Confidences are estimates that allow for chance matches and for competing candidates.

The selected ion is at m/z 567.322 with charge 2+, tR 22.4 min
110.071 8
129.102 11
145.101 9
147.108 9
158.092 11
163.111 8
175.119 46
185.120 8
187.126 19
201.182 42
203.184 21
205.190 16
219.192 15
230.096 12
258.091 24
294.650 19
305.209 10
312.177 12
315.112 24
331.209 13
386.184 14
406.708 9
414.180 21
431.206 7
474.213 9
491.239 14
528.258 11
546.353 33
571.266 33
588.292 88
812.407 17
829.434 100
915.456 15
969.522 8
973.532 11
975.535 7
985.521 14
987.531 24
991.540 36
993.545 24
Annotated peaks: y1 175.119, y3 331.209, y4 491.239, y5 588.292, y5^2 294.650, b2 546.353, y1-17 158.092, y4-17 474.213, y5-17 571.266, internal PC[Carbamidomethyl]G 315.112, internal PC[Carbamidomethyl]GV 414.180
Top hit: [Acetyl]-AK[iTRAQ8plex]PC[Carbamidomethyl]GVR - 0.95
PTMs: acetylation on the N-terminus, an iTRAQ 8-plex tag on K2 and carbamidomethylation on C4 | Calculated mass: 1132.6330 Da | Share of listed intensity explained: 38% | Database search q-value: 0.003 | Residues whose order the peaks leave open: A1-K2, G5-V6

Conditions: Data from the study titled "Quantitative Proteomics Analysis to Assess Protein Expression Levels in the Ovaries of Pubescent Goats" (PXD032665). Sample: Capra hircus. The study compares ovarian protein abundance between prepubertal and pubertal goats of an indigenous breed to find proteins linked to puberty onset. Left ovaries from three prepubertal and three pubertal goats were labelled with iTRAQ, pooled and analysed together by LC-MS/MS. Recorded for this sample: strain: Anhui white goat; material: ovary; itraq mix: prepubertal and pubertal ovaries. enzyme=trypsin. Spectra from Q Exactive HF.